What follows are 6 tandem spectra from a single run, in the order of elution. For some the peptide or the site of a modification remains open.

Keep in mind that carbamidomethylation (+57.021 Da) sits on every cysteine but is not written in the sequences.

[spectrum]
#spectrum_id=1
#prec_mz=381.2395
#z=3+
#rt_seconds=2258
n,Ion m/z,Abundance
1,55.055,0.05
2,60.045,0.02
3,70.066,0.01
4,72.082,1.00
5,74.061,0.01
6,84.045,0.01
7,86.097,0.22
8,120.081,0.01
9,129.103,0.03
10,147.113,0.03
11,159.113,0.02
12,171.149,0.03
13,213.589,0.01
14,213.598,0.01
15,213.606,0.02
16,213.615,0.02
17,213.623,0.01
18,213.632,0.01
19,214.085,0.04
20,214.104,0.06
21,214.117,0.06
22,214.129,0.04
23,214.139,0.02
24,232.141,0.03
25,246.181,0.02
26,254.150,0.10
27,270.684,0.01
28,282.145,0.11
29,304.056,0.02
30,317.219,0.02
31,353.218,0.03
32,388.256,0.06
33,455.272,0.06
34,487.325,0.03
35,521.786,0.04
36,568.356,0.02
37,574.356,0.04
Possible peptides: {"LRGQLSVAAVK": "99%"}
Fragment annotation:
147.113  y1+
74.061  y1++
246.181  y2+
317.219  y3+
159.113  y3++
388.256  y4+
487.325  y5+
574.356  y6+
455.272  b4+
568.356  b5+
129.103  y1-H2O+
214.129  int. RG
60.045  imm. S
72.082  imm. V
84.045  imm. Q-NH3
86.097  imm. L/I

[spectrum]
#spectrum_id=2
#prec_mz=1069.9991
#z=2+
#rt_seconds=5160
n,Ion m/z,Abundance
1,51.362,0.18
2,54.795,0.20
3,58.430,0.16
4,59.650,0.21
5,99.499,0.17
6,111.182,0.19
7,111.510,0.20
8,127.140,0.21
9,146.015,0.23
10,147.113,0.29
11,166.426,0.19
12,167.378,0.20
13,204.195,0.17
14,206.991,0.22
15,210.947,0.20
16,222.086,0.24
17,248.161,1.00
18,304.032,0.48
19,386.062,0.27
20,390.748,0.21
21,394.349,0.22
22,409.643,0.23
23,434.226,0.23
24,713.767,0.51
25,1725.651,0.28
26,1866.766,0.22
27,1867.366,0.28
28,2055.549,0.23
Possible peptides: {"ELEQYYDHIINATDADTK": "60%"}
Fragment annotation:
147.113  y1+
248.161  y2+
434.226  y4+

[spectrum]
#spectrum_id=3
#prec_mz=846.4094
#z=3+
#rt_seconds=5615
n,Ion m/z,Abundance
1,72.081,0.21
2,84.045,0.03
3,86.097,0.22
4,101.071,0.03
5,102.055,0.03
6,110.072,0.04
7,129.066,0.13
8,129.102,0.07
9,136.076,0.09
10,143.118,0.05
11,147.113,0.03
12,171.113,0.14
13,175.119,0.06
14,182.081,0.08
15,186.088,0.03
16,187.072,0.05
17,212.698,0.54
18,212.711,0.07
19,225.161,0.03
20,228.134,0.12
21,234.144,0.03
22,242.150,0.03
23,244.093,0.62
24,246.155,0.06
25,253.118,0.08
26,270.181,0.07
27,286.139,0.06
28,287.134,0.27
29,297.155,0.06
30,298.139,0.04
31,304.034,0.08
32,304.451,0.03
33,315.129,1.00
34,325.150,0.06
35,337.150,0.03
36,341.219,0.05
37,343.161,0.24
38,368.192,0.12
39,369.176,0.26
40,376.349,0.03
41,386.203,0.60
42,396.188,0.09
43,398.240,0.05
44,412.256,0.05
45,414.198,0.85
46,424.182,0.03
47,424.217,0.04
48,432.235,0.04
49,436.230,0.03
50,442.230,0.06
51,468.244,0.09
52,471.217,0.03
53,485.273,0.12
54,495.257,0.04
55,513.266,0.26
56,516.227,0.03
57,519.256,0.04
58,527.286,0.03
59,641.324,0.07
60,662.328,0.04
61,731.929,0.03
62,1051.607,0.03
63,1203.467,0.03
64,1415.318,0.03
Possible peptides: {"AGDAVVQIANIHGWNNNTTEWAR": "90%"}
Fragment annotation:
175.119  y1+
246.155  y2+
432.235  y3+
662.328  y5+
129.066  b2+
244.093  b3+
315.129  b4+
414.198  b5+
513.266  b6+
641.324  b7+
396.188  b5-H2O+
495.257  b6-H2O+
101.071  a2+
287.134  a4+
386.203  a5+
485.273  a6+
143.118  int. AV-CO
171.113  int. AV
186.088  int. AN
187.072  int. DA
228.134  int. VQ
242.150  int. QI
270.181  int. AVV
286.139  int. DAV
341.219  int. VQI
343.161  int. GDAV
398.240  int. AVVQ
412.256  int. VQIA
436.230  int. ANIH
72.081  imm. V
84.045  imm. E-H2O
86.097  imm. L/I
102.055  imm. E
110.072  imm. H

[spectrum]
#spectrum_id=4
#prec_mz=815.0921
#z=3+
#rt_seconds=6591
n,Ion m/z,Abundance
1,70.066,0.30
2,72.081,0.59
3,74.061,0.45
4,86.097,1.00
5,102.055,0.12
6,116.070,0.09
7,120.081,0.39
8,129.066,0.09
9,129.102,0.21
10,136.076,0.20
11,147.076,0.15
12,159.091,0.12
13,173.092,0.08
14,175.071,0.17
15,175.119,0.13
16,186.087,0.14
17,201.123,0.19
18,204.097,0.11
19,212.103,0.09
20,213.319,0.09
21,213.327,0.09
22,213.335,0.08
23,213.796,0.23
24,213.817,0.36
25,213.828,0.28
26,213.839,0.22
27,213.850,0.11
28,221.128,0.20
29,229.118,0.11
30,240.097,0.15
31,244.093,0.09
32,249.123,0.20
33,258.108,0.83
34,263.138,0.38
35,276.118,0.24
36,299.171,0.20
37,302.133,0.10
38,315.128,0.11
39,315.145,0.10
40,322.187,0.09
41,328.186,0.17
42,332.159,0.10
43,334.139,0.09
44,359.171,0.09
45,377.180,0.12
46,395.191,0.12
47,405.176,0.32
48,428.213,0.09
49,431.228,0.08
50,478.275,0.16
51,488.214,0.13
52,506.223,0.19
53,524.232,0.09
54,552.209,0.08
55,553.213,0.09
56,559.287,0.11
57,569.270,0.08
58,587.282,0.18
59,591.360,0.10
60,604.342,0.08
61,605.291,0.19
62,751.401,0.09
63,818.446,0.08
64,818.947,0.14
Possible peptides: {"SSTFTVANPDAFKLNASTIGVFR": "90%"}
Fragment annotation:
175.119  y1+
322.187  y2+
478.275  y4+
591.360  y5+
818.446  y15++
175.071  b2+
276.118  b3+
524.232  b5+
258.108  b3-H2O+
405.176  b4-H2O+
506.223  b5-H2O+
605.291  b6-H2O+
147.076  a2+
186.087  int. AN
201.123  int. TV
212.103  int. NP
221.128  int. TF-CO
249.123  int. TF
299.171  int. LNA
334.139  int. DAF
559.287  int. PDAFK
70.066  imm. P
72.081  imm. V
74.061  imm. T
86.097  imm. L/I
120.081  imm. F
818.947  y15++ isotope

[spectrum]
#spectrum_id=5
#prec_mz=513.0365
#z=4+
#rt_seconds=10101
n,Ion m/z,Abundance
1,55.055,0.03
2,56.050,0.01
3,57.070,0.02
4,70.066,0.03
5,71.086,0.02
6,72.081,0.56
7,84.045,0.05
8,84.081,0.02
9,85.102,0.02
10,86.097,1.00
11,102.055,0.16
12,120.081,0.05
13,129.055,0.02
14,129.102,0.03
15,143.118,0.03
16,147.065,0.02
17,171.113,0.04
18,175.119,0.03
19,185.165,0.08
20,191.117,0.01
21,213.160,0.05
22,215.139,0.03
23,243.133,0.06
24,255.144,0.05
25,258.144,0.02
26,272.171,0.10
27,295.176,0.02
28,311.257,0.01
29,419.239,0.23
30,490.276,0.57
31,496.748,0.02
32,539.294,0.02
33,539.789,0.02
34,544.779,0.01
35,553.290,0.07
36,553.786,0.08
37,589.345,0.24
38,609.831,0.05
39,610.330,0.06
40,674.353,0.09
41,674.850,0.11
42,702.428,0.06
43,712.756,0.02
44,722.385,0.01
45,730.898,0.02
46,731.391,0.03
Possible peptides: {"KNHNGPLSSGLLELVAFPR": "99%"}
Fragment annotation:
175.119  y1+
272.171  y2+
419.239  y3+
490.276  y4+
589.345  y5+
295.176  y5++
702.428  y6+
496.748  b10++
553.290  b11++
609.831  b12++
674.353  b13++
730.898  b14++
255.144  y2-NH3+
544.779  b11-NH3++
722.385  b14-NH3++
143.118  int. GL-CO
171.113  int. GL
185.165  int. LV-CO
213.160  int. LV
215.139  int. LE-CO
243.133  int. LE
258.144  int. SGL
70.066  imm. P
72.081  imm. V
84.045  imm. E-H2O
84.081  imm. K-NH3
86.097  imm. L/I
102.055  imm. E
120.081  imm. F
610.330  b12++ isotope
674.850  b13++ isotope

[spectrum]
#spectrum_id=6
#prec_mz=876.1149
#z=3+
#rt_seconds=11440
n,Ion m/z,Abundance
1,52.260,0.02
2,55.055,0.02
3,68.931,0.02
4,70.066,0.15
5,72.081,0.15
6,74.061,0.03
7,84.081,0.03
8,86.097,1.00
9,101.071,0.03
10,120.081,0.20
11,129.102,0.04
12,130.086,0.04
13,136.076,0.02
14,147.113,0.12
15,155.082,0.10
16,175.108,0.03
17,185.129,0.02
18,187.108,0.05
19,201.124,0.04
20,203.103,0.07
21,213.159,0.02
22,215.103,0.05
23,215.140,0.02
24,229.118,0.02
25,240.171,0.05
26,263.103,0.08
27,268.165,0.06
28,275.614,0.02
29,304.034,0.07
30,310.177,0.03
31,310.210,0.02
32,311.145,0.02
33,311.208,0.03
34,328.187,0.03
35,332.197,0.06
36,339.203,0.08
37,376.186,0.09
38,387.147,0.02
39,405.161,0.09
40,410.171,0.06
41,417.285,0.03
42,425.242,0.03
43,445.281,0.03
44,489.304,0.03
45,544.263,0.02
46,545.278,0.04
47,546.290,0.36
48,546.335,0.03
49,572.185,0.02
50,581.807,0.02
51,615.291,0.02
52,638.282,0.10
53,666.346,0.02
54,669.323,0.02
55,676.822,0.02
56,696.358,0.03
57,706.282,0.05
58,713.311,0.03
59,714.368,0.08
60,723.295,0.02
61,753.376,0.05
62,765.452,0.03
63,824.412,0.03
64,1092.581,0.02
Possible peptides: {"TTDSPLVDLFFDLAPGIASDQLYK": "90%"}
Fragment annotation:
147.113  y1+
74.061  y1++
310.177  y2+
666.346  y5+
753.376  y6+
824.412  y7+
546.290  y10++
581.807  y11++
203.103  b2+
405.161  b4+
615.291  b6+
714.368  b7+
129.102  y1-H2O+
130.086  y1-NH3+
387.147  b4-H2O+
696.358  b7-H2O+
175.108  a2+
155.082  int. PG
185.129  int. LA
201.124  int. DL-CO
213.159  int. LV
229.118  int. DL
263.103  int. FD
268.165  int. PGI
310.210  int. PLV
339.203  int. LAPG
376.186  int. DLF
410.171  int. FFD
425.242  int. PLVD
70.066  imm. P
72.081  imm. V
84.081  imm. K-NH3
86.097  imm. L/I
101.071  imm. Q
120.081  imm. F
136.076  imm. Y
Another precursor seems to contribute: DVLDTFATDESASVQATLYLTLQK, charge 3, m/z 877.11; its peaks: b2+ 215.103, b3+ 328.187, y4+ 489.304, b5+ 544.263, y6+ 765.452

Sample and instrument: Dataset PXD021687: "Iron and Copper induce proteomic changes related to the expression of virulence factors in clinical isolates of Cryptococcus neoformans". Taxon: Cryptococcus neoformans VNI. The study asks how combined iron and copper exposure changes the cytoplasmic proteome of two clinical isolates of Cryptococcus neoformans var. grubii VNI with high and low pathogenicity. Each isolate was grown in minimal medium with or without 50 µM iron plus 500 µM copper, in four biological replicates, and the conditions were compared by label-free quantitative proteomics. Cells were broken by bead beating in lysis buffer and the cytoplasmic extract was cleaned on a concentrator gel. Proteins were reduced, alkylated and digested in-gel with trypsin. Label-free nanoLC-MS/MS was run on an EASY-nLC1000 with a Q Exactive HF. Sample details: strain: clinical isolate 2807 (VNI); material: cytoplasmic protein extract of yeast cells; medium: minimal medium. Proteolytic enzyme: trypsin. MS used: Q Exactive HF.